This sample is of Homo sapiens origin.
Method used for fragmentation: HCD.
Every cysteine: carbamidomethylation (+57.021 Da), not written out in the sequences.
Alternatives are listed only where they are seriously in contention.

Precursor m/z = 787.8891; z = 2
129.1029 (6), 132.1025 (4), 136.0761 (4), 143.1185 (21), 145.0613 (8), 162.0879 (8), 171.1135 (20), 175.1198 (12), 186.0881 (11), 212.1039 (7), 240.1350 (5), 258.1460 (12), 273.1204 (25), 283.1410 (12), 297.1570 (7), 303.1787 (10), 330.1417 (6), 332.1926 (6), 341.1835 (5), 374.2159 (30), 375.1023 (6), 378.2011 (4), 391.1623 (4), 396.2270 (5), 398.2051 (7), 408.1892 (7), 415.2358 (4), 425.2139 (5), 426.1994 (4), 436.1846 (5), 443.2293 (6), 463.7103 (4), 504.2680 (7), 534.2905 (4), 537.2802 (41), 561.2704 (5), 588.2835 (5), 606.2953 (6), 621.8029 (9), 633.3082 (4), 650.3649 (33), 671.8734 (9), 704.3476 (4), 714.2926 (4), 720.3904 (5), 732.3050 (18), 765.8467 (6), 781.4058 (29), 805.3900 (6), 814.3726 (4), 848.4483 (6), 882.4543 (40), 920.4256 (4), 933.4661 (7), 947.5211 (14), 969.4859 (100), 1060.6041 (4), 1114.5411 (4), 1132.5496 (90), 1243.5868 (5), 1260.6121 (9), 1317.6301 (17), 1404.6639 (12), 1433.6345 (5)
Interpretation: GLSGQYSTMLYAQR
Probability: 99%
Formula: C68H107N19O22S
Monoisotopic mass: 1573.7559 Da
Precursor error: +4.9 ppm
Explained intensity: 74%
From protein: Arylsulfatase I (ARSI, Q5FYB1)
Residues: 202-215
Precursor neutral mass: 1573.764 Da
Fragment assignments:
969.4859 y8+
1132.5496 y9+
537.2802 y4+
882.4543 y7+
650.3649 y5+
374.2159 y3+
781.4058 y6+
273.1204 int. SGQ
143.1185 a2+
171.1135 b2+
1317.6301 y11+
1404.6639 y12+
258.1460 b3+
175.1198 y1+
186.0881 int. GQ
303.1787 y2+
1260.6121 y10+
621.8029 y10-H2O++
145.0613 int. SG
297.1570 b4-H2O+
443.2293 b5+
606.2953 b6+
588.2835 b6-H2O+
425.2139 b5-H2O+
1243.5868 y10-NH3+
240.1350 b3-H2O+
436.1846 int. SGQY
136.0761 imm(Y)
426.1994 b5-NH3+
1114.5411 y9-H2O+